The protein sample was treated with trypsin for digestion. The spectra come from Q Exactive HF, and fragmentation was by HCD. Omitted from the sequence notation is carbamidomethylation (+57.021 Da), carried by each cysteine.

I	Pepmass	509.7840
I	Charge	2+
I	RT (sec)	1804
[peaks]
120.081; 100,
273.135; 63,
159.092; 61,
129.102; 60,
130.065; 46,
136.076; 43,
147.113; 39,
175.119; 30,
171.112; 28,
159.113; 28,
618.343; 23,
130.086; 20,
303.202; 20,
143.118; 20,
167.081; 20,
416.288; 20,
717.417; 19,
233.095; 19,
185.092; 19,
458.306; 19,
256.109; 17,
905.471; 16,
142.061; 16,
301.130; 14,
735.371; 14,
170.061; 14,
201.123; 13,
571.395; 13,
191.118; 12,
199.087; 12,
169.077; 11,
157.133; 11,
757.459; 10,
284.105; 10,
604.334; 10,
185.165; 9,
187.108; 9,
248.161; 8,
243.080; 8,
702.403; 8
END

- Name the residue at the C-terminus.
  Lysine (K)

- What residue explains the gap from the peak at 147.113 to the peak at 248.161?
  Taking the difference yields 101.048, in agreement with threonine (T), residue mass 101.048.

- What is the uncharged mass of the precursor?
  1017.553 Da. Working: subtract the proton mass 1.00728 from the m/z, then multiply by 2.

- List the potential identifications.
  - IGLMNELTK	very strong, 99%

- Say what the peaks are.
  129.102: y1-H2O | 130.086: y1-NH3 | 143.118: a2 | 147.113: y1 | 171.112: b2 | 248.161: y2 | 604.334: y5 | 735.371: y6 | 905.471: y8

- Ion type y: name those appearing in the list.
  y1, y2, y5, y6 and y8.

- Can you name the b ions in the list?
  b2.

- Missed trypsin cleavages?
  There are none.